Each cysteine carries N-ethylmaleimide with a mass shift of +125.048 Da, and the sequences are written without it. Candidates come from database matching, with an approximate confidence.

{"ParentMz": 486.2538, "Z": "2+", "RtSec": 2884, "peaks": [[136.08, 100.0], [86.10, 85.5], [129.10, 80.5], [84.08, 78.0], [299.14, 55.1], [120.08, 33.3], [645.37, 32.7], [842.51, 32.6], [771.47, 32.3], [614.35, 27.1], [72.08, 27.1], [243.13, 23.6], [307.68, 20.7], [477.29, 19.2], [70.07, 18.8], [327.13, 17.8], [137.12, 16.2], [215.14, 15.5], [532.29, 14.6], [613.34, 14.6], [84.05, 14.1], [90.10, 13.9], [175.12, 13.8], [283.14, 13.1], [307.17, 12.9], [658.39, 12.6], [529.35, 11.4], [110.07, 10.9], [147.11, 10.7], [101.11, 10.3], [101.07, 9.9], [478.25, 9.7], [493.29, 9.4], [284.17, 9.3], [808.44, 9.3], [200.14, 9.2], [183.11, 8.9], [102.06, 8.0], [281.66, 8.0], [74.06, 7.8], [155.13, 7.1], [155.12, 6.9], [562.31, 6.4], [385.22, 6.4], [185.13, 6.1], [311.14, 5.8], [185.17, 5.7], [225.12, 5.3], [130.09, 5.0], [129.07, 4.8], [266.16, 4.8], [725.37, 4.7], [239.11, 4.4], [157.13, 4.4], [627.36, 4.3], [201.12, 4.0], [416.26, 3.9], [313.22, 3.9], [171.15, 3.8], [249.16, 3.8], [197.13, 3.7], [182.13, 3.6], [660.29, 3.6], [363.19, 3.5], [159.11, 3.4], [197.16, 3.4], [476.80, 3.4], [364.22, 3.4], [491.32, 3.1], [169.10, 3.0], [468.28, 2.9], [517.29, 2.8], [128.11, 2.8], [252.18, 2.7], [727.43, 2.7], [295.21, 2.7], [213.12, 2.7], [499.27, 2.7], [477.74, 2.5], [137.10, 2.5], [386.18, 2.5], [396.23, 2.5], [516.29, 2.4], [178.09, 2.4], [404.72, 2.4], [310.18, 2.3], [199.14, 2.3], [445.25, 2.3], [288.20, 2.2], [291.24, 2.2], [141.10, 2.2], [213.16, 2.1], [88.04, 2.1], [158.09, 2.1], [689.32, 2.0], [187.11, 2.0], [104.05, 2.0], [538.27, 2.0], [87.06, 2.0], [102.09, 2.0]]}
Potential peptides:
1) YYIFTHK | 0.99
Modified residues: none; Chemical formula: C49H66N10O11; Calculated monoisotopic mass: 970.4913 Da; Precursor mass error: +1.8 ppm; Backbone bonds with an ion: 6 of 6; Source protein: Transmembrane 9 superfamily member (TM9SF3, Q9VRN1); Location: 156-162; Species: Drosophila melanogaster; Measured neutral mass: 970.493 Da
Interpreted peaks:
Imm-T 74.06
Imm-K-NH3 84.08
Imm-L/I 86.10
Imm-K 101.11
Imm-H 110.07
Imm-F 120.08
y1-H2O 129.10
y1-NH3 130.09
Imm-Y 136.08
y1 147.11
y2-H2O 266.16
y2 284.17
a2 299.14
b2 327.13
y3 385.22
FTH internal 386.18
y6^2+ 404.72
precursor-NH3^2+ 477.74
IFTH internal 499.27
y4 532.29
y5-H2O 627.36
y5 645.37
y6 808.44
Probable co-eluting peptide: KALELQIR/2 at m/z 485.81, with y1 175.12, b2 200.14, y2 288.20, b3 313.22, y3 416.26, y4 529.35, y5 658.39, y6 771.47, y7 842.51

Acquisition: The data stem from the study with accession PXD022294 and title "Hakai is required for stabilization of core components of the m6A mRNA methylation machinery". In terms of species, the sample is from Drosophila melanogaster. Sample details: strain: S2R+; material: cells; silac mix: Hakai knockdown (heavy) vs lacZ control knockdown (light), forward. Digestion protease: trypsin. Acquisition details: instrument Q Exactive Plus, fragmentation HCD.